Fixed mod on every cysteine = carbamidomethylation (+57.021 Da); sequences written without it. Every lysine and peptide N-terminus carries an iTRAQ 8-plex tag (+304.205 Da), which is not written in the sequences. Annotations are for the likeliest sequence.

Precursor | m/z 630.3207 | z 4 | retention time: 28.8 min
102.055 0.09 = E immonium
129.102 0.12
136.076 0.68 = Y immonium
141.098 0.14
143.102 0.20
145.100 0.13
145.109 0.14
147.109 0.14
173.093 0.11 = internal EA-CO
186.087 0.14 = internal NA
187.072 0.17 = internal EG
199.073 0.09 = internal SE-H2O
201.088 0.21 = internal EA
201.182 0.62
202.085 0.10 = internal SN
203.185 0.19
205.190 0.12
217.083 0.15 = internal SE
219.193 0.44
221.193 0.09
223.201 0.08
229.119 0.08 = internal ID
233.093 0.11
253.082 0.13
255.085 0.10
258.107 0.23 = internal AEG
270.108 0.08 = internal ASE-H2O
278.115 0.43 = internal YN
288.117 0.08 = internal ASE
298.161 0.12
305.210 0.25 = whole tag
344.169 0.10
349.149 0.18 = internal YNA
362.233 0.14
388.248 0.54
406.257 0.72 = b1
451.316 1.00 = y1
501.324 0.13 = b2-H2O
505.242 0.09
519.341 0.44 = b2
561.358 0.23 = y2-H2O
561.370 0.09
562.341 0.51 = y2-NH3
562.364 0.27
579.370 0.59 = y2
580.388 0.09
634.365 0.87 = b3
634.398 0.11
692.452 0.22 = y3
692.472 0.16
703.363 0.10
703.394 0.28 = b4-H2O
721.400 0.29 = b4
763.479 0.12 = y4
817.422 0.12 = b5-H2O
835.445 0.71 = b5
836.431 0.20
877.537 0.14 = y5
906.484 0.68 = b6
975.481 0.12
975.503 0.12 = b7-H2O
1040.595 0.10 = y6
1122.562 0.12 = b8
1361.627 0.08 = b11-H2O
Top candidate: TIDSNASEAEGVYNALQK, probability 0.99
Modified residues: only the fixed ones; Formula: C94[13C]14H176N28[15N]2O38; Calculated mass: 2517.3172 Da; Backbone bonds with an ion: 13 of 17; Protein match: Uncharacterized protein (Ahy_A04g017076, A0A445D9V9); Species: Arachis hypogaea; Measured neutral mass: 2517.254 Da

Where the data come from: This sample is of Arachis hypogaea origin. Proteomic identification and quantitation of peanut shells under different treatment conditions. Samples were iTRAQ-labelled, pooled into two multiplexed sets, and each set was separated into high-pH reversed-phase fractions analysed by LC-MS/MS. Cleavage enzyme: trypsin. Source instrument: TripleTOF 5600.